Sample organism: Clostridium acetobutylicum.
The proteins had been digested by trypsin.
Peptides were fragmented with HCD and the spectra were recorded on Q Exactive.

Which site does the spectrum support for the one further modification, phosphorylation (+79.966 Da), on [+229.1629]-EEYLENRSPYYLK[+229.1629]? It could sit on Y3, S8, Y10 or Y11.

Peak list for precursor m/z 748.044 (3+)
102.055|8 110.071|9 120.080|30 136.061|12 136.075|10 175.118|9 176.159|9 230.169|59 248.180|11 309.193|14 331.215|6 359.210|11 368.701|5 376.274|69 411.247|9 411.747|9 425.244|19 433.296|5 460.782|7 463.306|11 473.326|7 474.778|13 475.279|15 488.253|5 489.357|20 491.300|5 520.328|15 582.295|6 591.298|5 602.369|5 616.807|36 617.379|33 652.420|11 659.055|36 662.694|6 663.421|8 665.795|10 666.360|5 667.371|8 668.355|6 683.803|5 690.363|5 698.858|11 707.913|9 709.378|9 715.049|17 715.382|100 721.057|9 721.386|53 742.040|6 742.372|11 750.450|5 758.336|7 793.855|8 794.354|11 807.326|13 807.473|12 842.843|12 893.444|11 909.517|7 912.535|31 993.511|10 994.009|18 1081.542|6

The answer is S8, corresponding to [+229.1629]-EEYLENRS[+79.9663]PYYLK[+229.1629]. The ions b8^2 at 665.795 and y5 at 912.535 fit S8 and not Y10. Agreement with y3 at 652.420, b8^2 at 665.795 and y5 at 912.535 is found for S8 but not for Y11. Putting the modification on S8 matches b7^2 at 582.295 and b5 at 893.444; putting it on Y3 does not.

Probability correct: 0.99
Fragment annotation:
715.382: prec-H3PO4^3
376.274: y1
230.169: intact tag
616.807: b8-H3PO4^2
912.535: y5
489.357: y2
359.210: b1
893.444: b5
652.420: y3
742.372: prec-NH3^3
665.795: b8^2
136.075: imm. Y
102.055: imm. E
582.295: b7^2
331.215: a1
742.040: prec-H2O^3
488.253: b2